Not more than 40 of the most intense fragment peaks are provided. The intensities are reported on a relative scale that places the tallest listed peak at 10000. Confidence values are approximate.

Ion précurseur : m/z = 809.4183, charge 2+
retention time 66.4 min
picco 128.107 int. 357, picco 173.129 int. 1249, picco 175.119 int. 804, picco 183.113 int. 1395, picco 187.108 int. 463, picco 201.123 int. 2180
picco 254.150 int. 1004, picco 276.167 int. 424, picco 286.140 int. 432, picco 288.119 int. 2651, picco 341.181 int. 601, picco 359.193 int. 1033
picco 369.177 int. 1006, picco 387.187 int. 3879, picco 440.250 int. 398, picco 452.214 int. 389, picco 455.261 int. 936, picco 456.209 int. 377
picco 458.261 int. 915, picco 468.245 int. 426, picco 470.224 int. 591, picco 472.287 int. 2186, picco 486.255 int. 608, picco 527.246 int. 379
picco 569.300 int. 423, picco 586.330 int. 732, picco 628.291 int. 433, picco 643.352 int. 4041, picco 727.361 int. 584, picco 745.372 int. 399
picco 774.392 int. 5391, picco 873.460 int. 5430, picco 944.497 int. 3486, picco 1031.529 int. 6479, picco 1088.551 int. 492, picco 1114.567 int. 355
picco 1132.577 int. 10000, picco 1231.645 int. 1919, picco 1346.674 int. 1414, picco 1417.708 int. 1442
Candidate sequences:
1) VTADVTSAVMGNPVTR: 99%
Mods: none; Chemical formula: C67H116N20O24S; Calculated monoisotopic mass: 1616.8192 Da; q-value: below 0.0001; From protein: SCY1-like protein 2 (Scyl2, Q8CFE4); Location: 15-30; Organism: Mus musculus; Residues the ladder does not order: V1-T2, P13-V14
Fragment matches: 1132.577 = y11; 1031.529 = y10; 873.460 = y8; 774.392 = y7; 643.352 = y6; 387.187 = b4; 944.497 = y9; 288.119 = internal TAD; 472.287 = y4; 201.123 = b2; 1231.645 = y12; 1417.708 = y14; 1346.674 = y13; 183.113 = b2-H2O; 173.129 = a2; 359.193 = a4; 369.177 = b4-H2O; 254.150 = b3-H2O; 455.261 = y4-NH3; 458.261 = a5; 175.119 = y1; 586.330 = y5; 486.255 = b5; 727.361 = b8-H2O; 286.140 = internal ADV; 468.245 = b5-H2O; 276.167 = y2; 745.372 = b8; 1114.567 = y11-H2O

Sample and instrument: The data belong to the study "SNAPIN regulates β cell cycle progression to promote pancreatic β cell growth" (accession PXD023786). The sample is from Mus musculus. Experimental condition: strain: Min6; material: pancreatic beta cell line cells; treatment: anti-Flag pull-down; extract: Flag immunoprecipitation eluate. Cleaved with trypsin. Fragmentation was carried out by HCD, with Orbitrap Fusion Lumos as the instrument.